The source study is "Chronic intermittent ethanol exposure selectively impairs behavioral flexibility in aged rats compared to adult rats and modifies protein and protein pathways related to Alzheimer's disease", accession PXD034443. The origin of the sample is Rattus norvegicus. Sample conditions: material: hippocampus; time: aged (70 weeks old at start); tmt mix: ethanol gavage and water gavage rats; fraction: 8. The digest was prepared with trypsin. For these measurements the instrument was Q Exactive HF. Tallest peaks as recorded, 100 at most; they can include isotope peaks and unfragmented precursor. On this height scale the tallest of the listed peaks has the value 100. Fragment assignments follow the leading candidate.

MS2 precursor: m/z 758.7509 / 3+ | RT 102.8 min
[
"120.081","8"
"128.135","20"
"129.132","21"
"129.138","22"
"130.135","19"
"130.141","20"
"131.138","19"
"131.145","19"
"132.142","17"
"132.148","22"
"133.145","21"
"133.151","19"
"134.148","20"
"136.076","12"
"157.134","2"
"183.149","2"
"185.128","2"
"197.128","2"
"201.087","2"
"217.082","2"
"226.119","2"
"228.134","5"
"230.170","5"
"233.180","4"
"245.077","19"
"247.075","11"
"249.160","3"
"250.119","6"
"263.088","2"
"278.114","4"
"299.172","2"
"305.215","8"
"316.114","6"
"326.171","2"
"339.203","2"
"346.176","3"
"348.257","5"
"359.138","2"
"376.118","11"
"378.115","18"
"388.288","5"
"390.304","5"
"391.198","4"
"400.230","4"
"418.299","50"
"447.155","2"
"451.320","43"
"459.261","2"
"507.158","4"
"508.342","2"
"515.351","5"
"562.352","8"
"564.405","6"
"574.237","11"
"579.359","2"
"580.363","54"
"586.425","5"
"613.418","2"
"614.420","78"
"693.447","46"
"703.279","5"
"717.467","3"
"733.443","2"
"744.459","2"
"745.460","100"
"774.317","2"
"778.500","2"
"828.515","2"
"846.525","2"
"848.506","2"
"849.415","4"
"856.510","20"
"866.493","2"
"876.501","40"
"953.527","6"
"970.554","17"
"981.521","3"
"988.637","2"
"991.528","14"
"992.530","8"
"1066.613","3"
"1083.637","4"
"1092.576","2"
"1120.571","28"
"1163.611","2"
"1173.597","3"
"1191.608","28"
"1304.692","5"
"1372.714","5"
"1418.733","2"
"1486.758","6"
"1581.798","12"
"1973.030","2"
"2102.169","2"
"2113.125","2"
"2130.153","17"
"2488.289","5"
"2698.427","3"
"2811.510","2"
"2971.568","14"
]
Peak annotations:
| m/z | ion |
|---|---|
| 451.320 | y1 |
| 580.363 | y2 |
| 693.447 | y3 |
| 856.510 | y4 |
| 970.554 | y5 |
| 1083.637 | y6 |
| 418.299 | b1 |
| 515.351 | b2 |
| 614.420 | b3 |
| 745.460 | b4 |
| 876.501 | b5 |
| 991.528 | b6 |
| 1120.571 | b7 |
| 1191.608 | b8 |
| 1304.692 | b9 |
| 1418.733 | b10 |
| 1581.798 | b11 |
| 562.352 | y2-18 |
| 953.527 | y5-17 |
| 1066.613 | y6-17 |
| 1173.597 | b8-18 |
| 390.304 | a1 |
| 586.425 | a3 |
| 717.467 | a4 |
| 848.506 | a5 |
| 1092.576 | a7 |
| 1163.611 | a8 |
| 157.134 | int(AL-28) |
| 185.128 | int(AL) |
| 197.128 | int(PV) |
| 201.087 | int(EA) |
| 217.082 | int(DE-28) |
| 228.134 | int(LN) |
| 245.077 | int(DE) |
| 247.075 | int(MD) |
| 250.119 | int(NY-28) |
| 263.088 | int(MM) |
| 278.114 | int(NY) |
| 299.172 | int(ALN) |
| 316.114 | int(DEA) |
| 376.118 | int(MDE) |
| 378.115 | int(MMD) |
| 391.198 | int(LNY) |
| 447.155 | int(MDEA) |
| 507.158 | int(MMDE) |
| 574.237 | int(PVMMD) |
| 703.279 | int(PVMMDE) |
| 136.076 | imm(Y) |
| 305.215 | tag ion |
| 128.135 | reporter |
| 129.132 | reporter |
| 129.138 | reporter |
| 130.135 | reporter |
| 130.141 | reporter |
| 131.138 | reporter |
| 131.145 | reporter |
| 132.142 | reporter |
| 132.148 | reporter |
| 133.145 | reporter |
| 133.151 | reporter |
| 134.148 | reporter |
| 992.530 | b6 M+1 |
Assignment: (tmtpro)-LPVMMDEALNYLEK(tmtpro) (99%)
Mass error: +0.5 ppm | Explained intensity: 88% | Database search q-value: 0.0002 | Species: Rattus norvegicus | Measured neutral mass: 2273.231 Da | Order not fixed by the main ion series: none